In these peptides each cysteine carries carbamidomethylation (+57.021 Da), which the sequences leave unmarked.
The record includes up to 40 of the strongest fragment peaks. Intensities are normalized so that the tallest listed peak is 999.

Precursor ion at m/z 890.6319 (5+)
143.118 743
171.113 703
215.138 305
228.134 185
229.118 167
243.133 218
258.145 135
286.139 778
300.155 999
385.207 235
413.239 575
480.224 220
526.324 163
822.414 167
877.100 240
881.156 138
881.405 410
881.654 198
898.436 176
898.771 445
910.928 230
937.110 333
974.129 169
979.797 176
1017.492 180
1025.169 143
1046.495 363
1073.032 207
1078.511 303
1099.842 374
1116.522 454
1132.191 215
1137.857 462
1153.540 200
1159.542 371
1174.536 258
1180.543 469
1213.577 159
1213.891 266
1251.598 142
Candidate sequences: {"AVELLGDIVQNCSLEDSQIEKERDVILREMQENDASM[Oxidation]R": 0.80, "AVELLGDIVQNCSLEDSQIEKERDVILREM[Oxidation]QENDASMR": 0.05}
Protein: Cytochrome b-c1 complex subunit 1, mitochondrial (UQCRC1, P31930)
Residues: 143-180
Observed mass: 4448.123 Da
Explained peaks (first sequence): 480.224: y4+, 898.436: y22+++, 979.797: y24+++, 1017.492: y25+++, 1046.495: y26+++, 1099.842: y27+++, 1137.857: y28+++, 1180.543: y29+++, 1213.577: y30+++, 171.113: b2+, 300.155: b3+, 413.239: b4+, 526.324: b5+, 143.118: a2+, 215.138: int EL-CO, 228.134: int VQ, 229.118: int VE, 243.133: int EL, 258.145: int EK, 286.139: int LGD, 385.207: int GDIV, 898.771: y22+++ M+1

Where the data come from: The specimen is from Homo sapiens. Sample conditions: clinical group: histologically normal; time: fetal; material: ovary; extract: basic reversed-phase peptide fractionation; method: basic reversed-phase fractionation, LTQ Orbitrap Elite; fraction: 23. The peptides result from digestion with trypsin. Dissociation method: HCD.